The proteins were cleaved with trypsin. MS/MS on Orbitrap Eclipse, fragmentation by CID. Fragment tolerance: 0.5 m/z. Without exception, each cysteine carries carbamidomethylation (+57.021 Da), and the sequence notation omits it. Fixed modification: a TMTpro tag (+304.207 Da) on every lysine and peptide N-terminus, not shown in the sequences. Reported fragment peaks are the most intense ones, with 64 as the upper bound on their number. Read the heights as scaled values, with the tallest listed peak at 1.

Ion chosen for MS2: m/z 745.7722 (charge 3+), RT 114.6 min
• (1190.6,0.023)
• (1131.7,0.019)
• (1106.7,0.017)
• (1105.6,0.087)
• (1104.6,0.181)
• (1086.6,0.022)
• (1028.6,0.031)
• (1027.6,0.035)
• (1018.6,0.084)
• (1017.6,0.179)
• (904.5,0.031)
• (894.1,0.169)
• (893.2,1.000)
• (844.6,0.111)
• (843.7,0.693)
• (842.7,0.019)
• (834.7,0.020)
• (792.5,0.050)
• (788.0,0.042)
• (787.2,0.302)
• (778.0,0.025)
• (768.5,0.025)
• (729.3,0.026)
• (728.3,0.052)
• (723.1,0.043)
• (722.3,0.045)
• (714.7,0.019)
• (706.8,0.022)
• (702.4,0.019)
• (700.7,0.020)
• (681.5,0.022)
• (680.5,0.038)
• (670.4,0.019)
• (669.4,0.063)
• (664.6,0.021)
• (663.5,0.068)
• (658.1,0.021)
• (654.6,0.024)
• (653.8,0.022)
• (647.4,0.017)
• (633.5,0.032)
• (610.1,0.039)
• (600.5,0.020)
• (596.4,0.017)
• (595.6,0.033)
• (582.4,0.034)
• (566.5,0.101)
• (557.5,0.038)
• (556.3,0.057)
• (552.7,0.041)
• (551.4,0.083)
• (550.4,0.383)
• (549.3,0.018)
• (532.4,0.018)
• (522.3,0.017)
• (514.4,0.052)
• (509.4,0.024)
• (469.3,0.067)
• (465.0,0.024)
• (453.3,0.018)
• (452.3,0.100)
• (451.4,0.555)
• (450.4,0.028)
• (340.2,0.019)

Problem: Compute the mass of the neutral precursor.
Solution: 2234.295 Da, where the mass equals 3 times (m/z − 1.00728).

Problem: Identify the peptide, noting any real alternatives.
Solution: ELEDLLSPLEELVK
Estimated confidence: 99%
Close rivals: none close

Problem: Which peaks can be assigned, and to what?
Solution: 451.4 (y1+), 452.3 (y1+ isotope), 550.4 (y2+), 551.4 (y2+ isotope), 566.5 (y7++), 610.1 (y8++), 663.5 (y3+), 664.6 (y3+ isotope), 778.0 (b11-H2O++), 787.2 (b11++), 792.5 (y4+), 843.7 (b12++), 893.2 (b13++), 1017.6 (b6+), 1018.6 (b6+ isotope), 1086.6 (b7-H2O+), 1104.6 (b7+), 1105.6 (b7+ isotope), 1131.7 (y7+)